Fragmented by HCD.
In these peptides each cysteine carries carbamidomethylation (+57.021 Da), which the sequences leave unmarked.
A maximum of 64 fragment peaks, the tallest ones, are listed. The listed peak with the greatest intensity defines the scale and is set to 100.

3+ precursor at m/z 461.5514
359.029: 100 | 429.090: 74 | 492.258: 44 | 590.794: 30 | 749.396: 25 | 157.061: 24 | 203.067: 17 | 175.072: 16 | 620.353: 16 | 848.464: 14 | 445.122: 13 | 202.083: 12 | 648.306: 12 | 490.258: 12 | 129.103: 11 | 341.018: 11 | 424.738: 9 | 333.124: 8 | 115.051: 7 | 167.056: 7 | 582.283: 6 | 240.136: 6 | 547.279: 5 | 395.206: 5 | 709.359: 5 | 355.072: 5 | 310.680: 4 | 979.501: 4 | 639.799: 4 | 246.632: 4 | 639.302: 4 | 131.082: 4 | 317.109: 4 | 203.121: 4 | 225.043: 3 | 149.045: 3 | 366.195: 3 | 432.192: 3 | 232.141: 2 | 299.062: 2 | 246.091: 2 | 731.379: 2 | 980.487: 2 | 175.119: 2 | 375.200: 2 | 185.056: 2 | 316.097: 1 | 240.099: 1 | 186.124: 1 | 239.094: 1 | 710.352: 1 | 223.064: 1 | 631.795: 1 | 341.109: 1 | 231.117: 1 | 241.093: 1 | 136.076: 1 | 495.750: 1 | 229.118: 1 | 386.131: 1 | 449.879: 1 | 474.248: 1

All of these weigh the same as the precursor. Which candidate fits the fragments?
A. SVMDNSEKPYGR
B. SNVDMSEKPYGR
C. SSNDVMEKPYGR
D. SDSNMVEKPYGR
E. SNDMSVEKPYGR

The answer is D. The counts of b and y ions that match are 10 for A, 11 for B, 13 for C, 17 for D and 14 for E.

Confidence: near certain
Fragment assignments:
- 492.258: y4
- 590.794: y10++
- 749.396: y6
- 203.067: b2
- 175.072: a2
- 620.353: y5
- 848.464: y7
- 202.083: internal SN
- 648.306: y11++
- 490.258: y8++
- 424.738: y7++
- 333.124: internal SNM
- 582.283: y10-NH3++
- 547.279: y9++
- 395.206: y3
- 310.680: y5++
- 979.501: y8
- 639.799: y11-NH3++
- 246.632: y4++
- 639.302: y11-H2O++
- 317.109: internal DSN
- 203.121: internal MV-CO
- 366.195: y6-H2O++
- 432.192: internal SNMV
- 232.141: y2
- 246.091: internal NM
- 731.379: y6-H2O
- 175.119: y1
- 375.200: y6++
- 185.056: b2-H2O
- 231.117: internal MV
- 136.076: immonium Y
- 229.118: internal VE
- 386.131: b4-H2O
- 474.248: y4-H2O